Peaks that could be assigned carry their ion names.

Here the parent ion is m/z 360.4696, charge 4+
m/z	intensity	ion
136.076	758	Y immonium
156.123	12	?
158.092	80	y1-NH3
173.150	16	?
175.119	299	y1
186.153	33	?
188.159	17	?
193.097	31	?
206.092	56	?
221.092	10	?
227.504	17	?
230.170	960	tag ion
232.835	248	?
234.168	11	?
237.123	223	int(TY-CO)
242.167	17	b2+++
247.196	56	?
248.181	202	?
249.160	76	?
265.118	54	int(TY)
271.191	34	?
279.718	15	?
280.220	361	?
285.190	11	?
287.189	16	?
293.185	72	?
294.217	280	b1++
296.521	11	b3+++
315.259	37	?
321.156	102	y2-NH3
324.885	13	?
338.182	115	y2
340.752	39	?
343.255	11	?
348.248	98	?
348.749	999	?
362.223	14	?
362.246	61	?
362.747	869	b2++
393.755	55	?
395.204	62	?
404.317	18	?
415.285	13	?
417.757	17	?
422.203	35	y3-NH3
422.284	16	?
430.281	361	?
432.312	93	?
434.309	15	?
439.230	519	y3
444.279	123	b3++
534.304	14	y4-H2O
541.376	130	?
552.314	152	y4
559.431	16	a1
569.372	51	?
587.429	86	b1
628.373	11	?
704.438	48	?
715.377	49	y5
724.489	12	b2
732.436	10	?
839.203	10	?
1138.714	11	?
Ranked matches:
1. (tmt)-K(tmt)HYITYR, probability 99%
Modifications: a TMT 6/10/11-plex tag on the N-terminus and a TMT 6/10/11-plex tag on K1
Formula: C62[13C]8H109N15[15N]2O15
Monoisotopic mass: 1437.8498 Da
Bond coverage: 6 of 6
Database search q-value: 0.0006
Organism: Homo sapiens
Precursor neutral mass: 1437.849 Da
Order not fixed by the main ion series: none

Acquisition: Origin (species): Homo sapiens. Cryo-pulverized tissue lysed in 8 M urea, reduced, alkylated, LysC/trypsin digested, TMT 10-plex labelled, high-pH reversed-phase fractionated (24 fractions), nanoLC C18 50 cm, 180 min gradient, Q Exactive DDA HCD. Sample conditions: material: lung tissue; clinical group: never-smoker lung adenocarcinoma without EGFR or ALK alteration; extract: tryptic peptides, high-pH reversed-phase fraction, global proteome; fraction: 23. Protease for the digest: trypsin. Spectra were acquired by HCD fragmentation; the instrument was Q Exactive.